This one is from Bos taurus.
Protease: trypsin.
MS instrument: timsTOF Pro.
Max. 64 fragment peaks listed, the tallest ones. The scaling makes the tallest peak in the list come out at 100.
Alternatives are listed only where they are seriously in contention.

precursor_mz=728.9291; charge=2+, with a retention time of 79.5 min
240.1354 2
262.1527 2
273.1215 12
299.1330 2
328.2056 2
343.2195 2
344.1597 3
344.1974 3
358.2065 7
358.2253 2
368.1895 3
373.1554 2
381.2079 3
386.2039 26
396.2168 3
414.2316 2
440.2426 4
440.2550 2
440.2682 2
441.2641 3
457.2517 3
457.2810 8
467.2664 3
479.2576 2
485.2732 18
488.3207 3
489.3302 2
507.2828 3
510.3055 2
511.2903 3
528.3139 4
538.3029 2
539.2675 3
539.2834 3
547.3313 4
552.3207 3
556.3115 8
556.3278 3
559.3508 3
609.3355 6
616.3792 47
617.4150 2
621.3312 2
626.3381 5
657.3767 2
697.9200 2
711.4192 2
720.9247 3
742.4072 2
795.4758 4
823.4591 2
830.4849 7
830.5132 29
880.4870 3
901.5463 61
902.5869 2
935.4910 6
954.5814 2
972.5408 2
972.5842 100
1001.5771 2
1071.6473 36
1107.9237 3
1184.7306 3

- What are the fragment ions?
  y2	262.1527
y4	488.3207
y5	559.3508
y6	616.3792
y8	830.5132
y9	901.5463
y10	972.5842
y11	1071.6473
y12	1184.7306
b3	273.1215
b4	386.2039
b5	485.2732
b6	556.3115
y3-17	358.2065
y10-18	954.5814
b4-18	368.1895
b5-18	467.2664
b6-18	538.3029
b6-17	539.2834
b7-18	609.3355
b9-18	823.4591
b10-18	880.4870
a5	457.2810
a6	528.3139

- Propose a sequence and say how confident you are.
  SANLVAATLGAILSR (confidence 99%)

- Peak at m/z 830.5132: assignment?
  The peak at m/z 830.5132 is assigned to y8, which represents the last 8 residues (TLGAILSR), charge 1+.

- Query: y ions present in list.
  y2, y4, y5, y6, y8, y9, y10, y11 and y12.